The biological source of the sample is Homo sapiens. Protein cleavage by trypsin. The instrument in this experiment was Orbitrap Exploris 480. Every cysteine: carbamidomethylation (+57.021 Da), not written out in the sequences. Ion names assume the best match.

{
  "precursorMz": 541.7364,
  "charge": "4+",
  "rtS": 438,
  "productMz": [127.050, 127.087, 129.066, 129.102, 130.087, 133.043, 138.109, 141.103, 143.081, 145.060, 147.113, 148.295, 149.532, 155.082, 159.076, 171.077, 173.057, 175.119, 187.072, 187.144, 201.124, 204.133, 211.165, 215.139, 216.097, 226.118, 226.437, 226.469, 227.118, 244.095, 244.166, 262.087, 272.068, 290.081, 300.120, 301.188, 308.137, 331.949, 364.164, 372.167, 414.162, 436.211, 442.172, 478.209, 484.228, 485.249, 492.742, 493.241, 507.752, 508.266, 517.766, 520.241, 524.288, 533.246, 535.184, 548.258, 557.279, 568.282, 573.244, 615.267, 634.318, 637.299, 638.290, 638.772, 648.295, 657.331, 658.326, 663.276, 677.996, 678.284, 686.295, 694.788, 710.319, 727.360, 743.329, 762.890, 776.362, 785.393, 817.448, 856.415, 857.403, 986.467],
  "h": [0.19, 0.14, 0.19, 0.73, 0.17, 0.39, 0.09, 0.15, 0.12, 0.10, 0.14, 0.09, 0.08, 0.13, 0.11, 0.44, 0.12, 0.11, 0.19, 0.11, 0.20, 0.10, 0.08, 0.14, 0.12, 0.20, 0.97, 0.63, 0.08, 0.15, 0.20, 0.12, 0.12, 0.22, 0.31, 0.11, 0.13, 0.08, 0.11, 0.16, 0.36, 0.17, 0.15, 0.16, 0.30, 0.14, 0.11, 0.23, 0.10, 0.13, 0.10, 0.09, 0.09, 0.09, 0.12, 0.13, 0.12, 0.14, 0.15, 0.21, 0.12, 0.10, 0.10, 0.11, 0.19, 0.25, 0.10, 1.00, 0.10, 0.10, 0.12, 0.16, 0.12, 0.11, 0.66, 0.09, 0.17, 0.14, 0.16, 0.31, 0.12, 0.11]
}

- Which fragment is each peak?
  y1-H2O	129.10
y1-NH3	130.09
Imm-C(cam)	133.04
y1	147.11
y2	204.13
y5++	308.14
y3	364.16
y7++	372.17
y4	478.21
y9-H2O++	484.23
b5	548.26
y10++	573.24
y5	615.27
b6	663.28
y6	686.30
y12++	694.79
y7	743.33
b7	776.36
y8	856.42

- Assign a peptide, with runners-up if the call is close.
  KTGCTDINECEIGAHNCGK - very strong, 99%

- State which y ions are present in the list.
  y1, y2, y3, y4, y5, y6, y7, y8, y10 and y12.

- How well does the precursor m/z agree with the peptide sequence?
  m/z (calc) = 541.7359; error = +1.0 ppm.

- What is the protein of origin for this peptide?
  Fibrillin-1 (FBN1, P35555), residues 1317 to 1335.

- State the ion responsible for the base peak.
  The peak at m/z 663.276 comes from b6, that is, the first 6 residues (KTGCTD), charge 1+.